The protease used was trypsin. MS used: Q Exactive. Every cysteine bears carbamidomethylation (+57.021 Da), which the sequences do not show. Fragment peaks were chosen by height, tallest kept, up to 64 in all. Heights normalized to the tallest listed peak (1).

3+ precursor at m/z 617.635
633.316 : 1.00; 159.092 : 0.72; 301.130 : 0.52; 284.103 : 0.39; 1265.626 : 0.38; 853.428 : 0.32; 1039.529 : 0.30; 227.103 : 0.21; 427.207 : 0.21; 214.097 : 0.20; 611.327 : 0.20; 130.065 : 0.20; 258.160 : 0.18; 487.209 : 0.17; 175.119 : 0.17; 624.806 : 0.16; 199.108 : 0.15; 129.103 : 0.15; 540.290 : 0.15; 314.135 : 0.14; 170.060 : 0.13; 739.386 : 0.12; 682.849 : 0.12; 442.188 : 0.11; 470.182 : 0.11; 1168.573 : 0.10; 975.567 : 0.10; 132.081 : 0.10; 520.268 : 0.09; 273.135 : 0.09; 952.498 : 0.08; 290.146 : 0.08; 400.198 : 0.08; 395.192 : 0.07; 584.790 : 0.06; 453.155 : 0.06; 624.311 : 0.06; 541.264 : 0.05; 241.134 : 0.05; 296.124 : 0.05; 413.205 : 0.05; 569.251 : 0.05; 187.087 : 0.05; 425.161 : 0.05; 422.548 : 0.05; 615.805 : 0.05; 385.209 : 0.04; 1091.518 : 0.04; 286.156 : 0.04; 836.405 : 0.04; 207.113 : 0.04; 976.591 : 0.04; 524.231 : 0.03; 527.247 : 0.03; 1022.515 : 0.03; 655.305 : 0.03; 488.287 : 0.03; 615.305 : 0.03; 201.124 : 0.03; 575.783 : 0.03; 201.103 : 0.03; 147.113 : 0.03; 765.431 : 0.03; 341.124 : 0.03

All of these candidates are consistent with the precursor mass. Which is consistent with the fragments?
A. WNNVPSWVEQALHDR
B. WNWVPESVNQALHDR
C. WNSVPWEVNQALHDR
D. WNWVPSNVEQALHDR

Option: B; peptide: WNWVPESVNQALHDR. How many b and y ions does each candidate match? 7 for A, 17 for B, 11 for C and 14 for D.

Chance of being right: 99%
Marked peaks: 159.092 = imm W; 175.119 = y1; 199.108 = int PE-CO; 227.103 = int PE; 258.160 = int WV-CO; 273.135 = a2; 284.103 = b2-NH3; 286.156 = int WV; 290.146 = y2; 296.124 = int PES-H2O; 301.130 = b2; 314.135 = int PES; 400.198 = int NWV; 413.205 = int VPES; 427.207 = y3; 470.182 = b3-NH3; 487.209 = b3; 520.268 = y9++; 527.247 = int PESVN; 540.290 = y4; 569.251 = b4-NH3; 575.783 = y10-H2O++; 584.790 = y10++; 611.327 = y5; 624.311 = y11-H2O++; 624.806 = y11-NH3++; 633.316 = y11++; 655.305 = int PESVNQ; 682.849 = y12++; 739.386 = y6; 836.405 = y7-NH3; 853.428 = y7; 952.498 = y8; 1039.529 = y9; 1168.573 = y10; 1265.626 = y11